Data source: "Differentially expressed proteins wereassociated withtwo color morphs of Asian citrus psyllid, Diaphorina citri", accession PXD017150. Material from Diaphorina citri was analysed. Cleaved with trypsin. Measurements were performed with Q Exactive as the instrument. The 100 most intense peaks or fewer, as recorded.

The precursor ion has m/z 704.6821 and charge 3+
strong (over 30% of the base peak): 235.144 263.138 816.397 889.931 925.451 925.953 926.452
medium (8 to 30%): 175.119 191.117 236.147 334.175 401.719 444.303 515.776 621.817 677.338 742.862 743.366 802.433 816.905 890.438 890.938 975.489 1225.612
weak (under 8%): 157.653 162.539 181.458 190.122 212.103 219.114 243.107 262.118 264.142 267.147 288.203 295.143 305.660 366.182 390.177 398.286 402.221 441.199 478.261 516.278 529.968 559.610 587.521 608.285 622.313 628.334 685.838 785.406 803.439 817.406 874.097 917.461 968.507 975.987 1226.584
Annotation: 175.119 = y1, 191.117 = int(AF-CO), 219.114 = int(AF), 235.144 = a2, 236.147 = a2 isotope, 243.107 = int(NQ), 262.118 = int(FN), 263.138 = b2, 264.142 = b2 isotope, 267.147 = int(FF-CO), 295.143 = int(FF), 334.175 = b3, 366.182 = int(AFF), 390.177 = int(FNQ), 401.719 = y6++, 402.221 = y6++ isotope, 441.199 = int(PDID), 444.303 = y3, 515.776 = y8++, 516.278 = y8++ isotope, 621.817 = y10++, 622.313 = y10++ isotope, 685.838 = y11++, 742.862 = y12++, 743.366 = y12++ isotope, 785.406 = y6-NH3, 802.433 = y6, 803.439 = y6 isotope, 816.397 = y13++, 816.905 = y13++ isotope, 817.406 = y13++ 2nd isotope, 889.931 = y14++, 890.438 = y14++ isotope, 890.938 = y14++ 2nd isotope, 917.461 = y7, 925.451 = y15++, 925.953 = y15++ isotope, 926.452 = y15++ 2nd isotope
Suggested sequence: YVAFFNQPDIDGWDIRR
Match confidence: secure, 99%
Elemental formula: C98H138N26O27; Theoretical neutral mass: 2111.0225 Da; Share of listed intensity explained: 87%; Backbone bonds with an ion: 11 of 16; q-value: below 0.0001; Neutral mass: 2111.024 Da